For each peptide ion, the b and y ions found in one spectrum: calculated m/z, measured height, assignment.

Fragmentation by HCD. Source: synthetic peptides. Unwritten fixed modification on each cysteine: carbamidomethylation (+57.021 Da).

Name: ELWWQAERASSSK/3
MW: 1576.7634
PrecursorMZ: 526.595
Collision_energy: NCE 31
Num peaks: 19
147.113 8 y1
234.145 4 y2
243.134 7 b2
318.177 2 y6^2
321.177 2 y3
382.698 4 y7^2
408.209 2 y4
418.217 26 y8^2
429.213 2 b3
479.246 2 y5
482.246 51 y9^2
575.286 100 y10^2
635.347 2 y6
668.326 54 y11^2
724.868 2 y12^2
764.390 2 y7
835.427 10 y8
963.485 7 y9
1149.565 1 y10

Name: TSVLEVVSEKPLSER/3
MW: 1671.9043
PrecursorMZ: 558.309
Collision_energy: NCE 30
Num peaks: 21
175.119 8 y1
189.087 29 b2
288.155 9 b3
365.216 3 y6^2
391.194 3 y3
401.239 2 b4
473.254 12 y8^2
522.788 23 y9^2
530.282 5 b5
572.322 27 y10^2
601.330 35 y5
629.350 3 b6
636.843 60 y11^2
693.385 100 y12^2
729.425 11 y6
742.920 56 y13^2
786.436 25 y14^2
858.468 7 y7
945.500 24 y8
1044.568 12 y9
1143.637 4 y10

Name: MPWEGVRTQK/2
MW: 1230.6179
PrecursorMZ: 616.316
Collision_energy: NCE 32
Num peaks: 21
147.113 7 y1
229.101 9 b2
344.709 1 y6^2
376.219 2 y3
409.230 1 y7^2
415.180 11 b3
502.270 20 y8^2
532.320 6 y4
543.263 3 b9^2
544.222 7 b4
550.796 100 y9^2
601.244 1 b5
631.389 3 y5
688.410 36 y6
700.312 1 b6
817.453 40 y7
856.413 2 b7
957.461 1 b8
1003.532 41 y8
1085.520 3 b9
1100.585 16 y9

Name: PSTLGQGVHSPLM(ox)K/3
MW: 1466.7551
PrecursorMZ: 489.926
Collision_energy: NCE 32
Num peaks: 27
147.113 100 y1
185.092 64 b2
286.140 22 b3
294.148 27 y2
364.692 34 y6^2
399.224 12 b4
407.232 5 y3
439.230 36 b9^2
442.737 7 y8^2
482.746 10 b10^2
504.285 51 y4
506.766 10 y9^2
531.272 11 b11^2
535.277 85 y10^2
584.304 9 b6
587.814 20 b12^2
591.317 47 y5
591.819 62 y11^2
641.325 6 b7
642.342 83 y12^2
685.858 95 y13^2
728.376 41 y6
740.394 6 b8
877.453 21 b9
884.466 19 y8
1012.524 5 y9
1069.546 19 y10

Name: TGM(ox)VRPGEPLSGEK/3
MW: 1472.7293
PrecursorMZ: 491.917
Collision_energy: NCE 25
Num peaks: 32
147.113 5 y1
159.076 20 b2
276.155 1 y2
281.144 9 b5^2
306.112 8 b3
315.676 29 y6^2
329.671 1 b6^2
333.177 2 y3
358.181 1 b7^2
405.180 1 b4
408.709 2 y8^2
420.209 12 y4
422.703 17 b8^2
457.235 6 y9^2
471.229 3 b9^2
527.771 2 b10^2
533.293 5 y5
535.285 20 y10^2
561.281 5 b5
584.820 63 y11^2
599.798 1 b12^2
630.346 26 y6
658.334 87 b6
658.337 87 y12^2
664.319 1 b13^2
686.848 100 y13^2
715.356 1 b7
759.388 1 y7
816.410 2 y8
844.398 13 b8
913.463 7 y9
1054.535 1 b10

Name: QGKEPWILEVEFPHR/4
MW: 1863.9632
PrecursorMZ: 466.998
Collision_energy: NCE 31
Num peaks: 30
156.593 2 y2^2
175.119 25 y1
205.119 16 y3^2
229.119 18 y5^3
278.653 11 y4^2
312.178 13 y2
342.850 2 y8^3
343.174 3 y5^2
363.682 3 b6^2
392.709 16 y6^2
409.231 100 y3
420.224 3 b7^2
443.225 4 b4
457.230 5 y7^2
474.922 1 y11^3
476.766 1 b8^2
513.772 12 y8^2
540.278 5 b5
541.287 8 b9^2
556.299 56 y4
564.291 1 b14^3
570.314 3 y9^2
685.342 54 y5
726.357 13 b6
784.410 44 y6
839.441 4 b7
840.449 1 y13^2
913.453 21 y7
1026.537 5 y8
1081.568 1 b9

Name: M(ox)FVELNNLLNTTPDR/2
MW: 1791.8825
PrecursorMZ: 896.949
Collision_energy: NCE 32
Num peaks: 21
175.119 33 y1
290.146 3 y2
295.111 73 b2
387.199 63 y3
394.180 100 b3
488.246 26 y4
523.222 30 b4
589.294 22 y5
636.306 6 b5
703.337 46 y6
750.349 4 b6
816.421 42 y7
864.392 3 b7
929.505 22 y8
977.476 5 b8
1043.548 29 y9
1157.591 63 y10
1270.675 41 y11
1399.718 61 y12
1406.698 1 b12
1498.786 25 y13

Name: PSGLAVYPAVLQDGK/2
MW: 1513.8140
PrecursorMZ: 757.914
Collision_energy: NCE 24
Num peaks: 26
147.113 4 y1
185.092 12 b2
204.134 9 y2
242.114 20 b3
319.161 8 y3
355.198 49 b4
426.235 61 b5
447.220 7 y4
525.303 63 b6
560.304 16 y5
659.372 5 y6
688.366 46 b7
709.388 2 y14^2
730.409 4 y7
785.419 2 b8
827.462 100 y8
856.456 3 b9
955.525 8 b10
990.525 87 y9
1068.609 3 b11
1089.594 40 y10
1160.631 36 y11
1273.715 4 y12
1311.694 3 b13
1330.737 7 y13
1417.769 5 y14

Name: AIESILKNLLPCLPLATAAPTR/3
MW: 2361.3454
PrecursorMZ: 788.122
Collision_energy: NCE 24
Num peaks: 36
175.119 3 y1
185.128 5 b2
314.171 3 b3
373.219 10 y3
401.203 3 b4
435.258 3 b8^2
444.257 13 y4
449.261 54 y9^2
491.800 11 b9^2
505.803 6 y10^2
514.287 5 b5
515.294 9 y5
548.342 9 b10^2
596.869 2 b11^2
616.341 18 y6
627.371 5 b6
634.345 100 y12^2
676.884 9 b12^2
687.378 15 y7
690.887 6 y13^2
733.426 7 b13^2
800.462 5 y8
868.498 3 y16^2
869.509 6 b8
874.013 1 b16^2
897.515 69 y9
924.537 1 b17^2
925.040 5 y17^2
982.593 15 b9
1010.599 4 y10
1089.619 3 y20^2
1095.677 47 b10
1170.630 2 y11
1267.683 18 y12
1352.761 2 b12
1465.845 8 b13

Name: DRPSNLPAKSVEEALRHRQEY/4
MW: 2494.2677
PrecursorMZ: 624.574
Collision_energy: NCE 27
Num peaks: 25
182.081 17 y1
272.135 7 b2
342.177 6 b6^2
390.704 11 b7^2
533.786 13 b10^2
536.786 21 y8^2
548.953 21 y13^3
570.263 65 b5
588.651 4 b16^3
601.307 17 y9^2
604.983 100 y15^3
642.678 4 y16^3
647.841 7 b12^2
665.829 17 y10^2
683.347 70 b6
686.371 7 b18^3
712.362 8 b13^2
715.363 17 y11^2
732.342 4 y5
742.054 25 y19^3
758.879 80 y12^2
822.926 29 y13^2
851.437 20 b8
858.445 26 y14^2
906.971 61 y15^2

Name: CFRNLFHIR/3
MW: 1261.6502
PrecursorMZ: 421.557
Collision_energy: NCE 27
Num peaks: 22
175.119 18 y1
213.135 27 y3^2
232.607 1 b3^2
286.669 10 y4^2
288.203 41 y2
289.629 10 b4^2
343.211 2 y5^2
346.171 10 b5^2
400.232 1 y6^2
419.705 2 b6^2
425.262 100 y3
464.207 4 b3
478.283 12 y7^2
488.235 4 b7^2
551.817 19 y8^2
572.330 36 y4
578.250 35 b4
685.414 2 y5
691.334 40 b5
799.457 2 y6
838.403 19 b6
975.462 1 b7

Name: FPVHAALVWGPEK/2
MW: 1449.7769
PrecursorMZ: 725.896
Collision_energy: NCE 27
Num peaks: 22
147.113 23 y1
245.128 32 b2
344.197 18 b3
373.208 21 y3
430.230 40 y4
481.256 29 b4
552.293 17 b5
554.301 100 y10^2
603.835 28 y11^2
616.309 41 y5
623.330 12 b6
652.362 77 y12^2
715.377 15 y6
736.414 11 b7
828.461 11 y7
835.482 28 b8
899.499 42 y8
970.536 65 y9
1021.562 15 b9
1078.583 17 b10
1107.595 58 y10
1206.663 34 y11